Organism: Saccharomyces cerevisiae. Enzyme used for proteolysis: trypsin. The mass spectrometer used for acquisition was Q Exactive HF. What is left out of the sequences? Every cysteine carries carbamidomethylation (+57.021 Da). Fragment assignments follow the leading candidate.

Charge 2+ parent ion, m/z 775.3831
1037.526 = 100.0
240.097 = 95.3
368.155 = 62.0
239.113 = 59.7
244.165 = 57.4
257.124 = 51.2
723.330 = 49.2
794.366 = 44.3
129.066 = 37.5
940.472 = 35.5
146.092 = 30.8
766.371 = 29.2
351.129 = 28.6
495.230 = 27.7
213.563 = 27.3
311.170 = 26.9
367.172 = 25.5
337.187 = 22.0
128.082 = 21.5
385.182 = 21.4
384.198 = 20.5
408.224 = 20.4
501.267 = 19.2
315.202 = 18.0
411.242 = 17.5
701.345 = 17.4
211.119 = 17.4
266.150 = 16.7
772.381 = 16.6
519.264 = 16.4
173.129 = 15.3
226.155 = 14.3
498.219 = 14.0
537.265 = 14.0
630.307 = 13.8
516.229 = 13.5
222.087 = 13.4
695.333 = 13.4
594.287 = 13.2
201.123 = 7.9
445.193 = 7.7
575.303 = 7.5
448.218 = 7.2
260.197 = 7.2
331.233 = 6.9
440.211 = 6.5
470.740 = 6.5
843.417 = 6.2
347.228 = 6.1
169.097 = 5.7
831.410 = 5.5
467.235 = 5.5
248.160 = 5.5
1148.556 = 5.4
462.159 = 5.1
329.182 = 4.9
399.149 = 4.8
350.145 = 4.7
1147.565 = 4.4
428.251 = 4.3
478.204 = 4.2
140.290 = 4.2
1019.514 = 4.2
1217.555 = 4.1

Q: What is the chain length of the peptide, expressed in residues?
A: It has 15 residues.

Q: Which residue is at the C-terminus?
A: It is lysine (K).

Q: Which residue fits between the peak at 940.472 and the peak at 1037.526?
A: Gap: 97.054 | Match: proline (P) | Residue mass: 97.053

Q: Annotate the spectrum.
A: 244.165 y2 +PK, 315.202 y3 +A, 501.267 y5 +GE, 630.307 y6 +E, 701.345 y7 +A, 772.381 y8 +A, 843.417 y9 +A, 940.472 y10 +P, 470.740 y10^2+, 1037.526 y11 +P, 519.264 y11^2+, 257.124 b2 +QQ, 385.182 b3 +Q, 226.155 y2-H2O, 1019.514 y11-H2O, 1147.565 y12-H2O, 1148.556 y12-NH3, 239.113 b2-H2O, 240.097 b2-NH3, 367.172 b3-H2O, 368.155 b3-NH3, 495.230 b4-H2O, 831.410 b8-H2O, 1217.555 b12-H2O, 766.371 p-H2O^2+, 169.097 int. PA, 266.150 int. PPA, 311.170 int. PAAA, 337.187 int. PPAA, 408.224 int. PPAAA, 440.211 int. PAAAE, 537.265 int. PPAAAE

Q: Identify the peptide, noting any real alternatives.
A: QQQQPPAAAEGEAPK
Posterior probability: 99%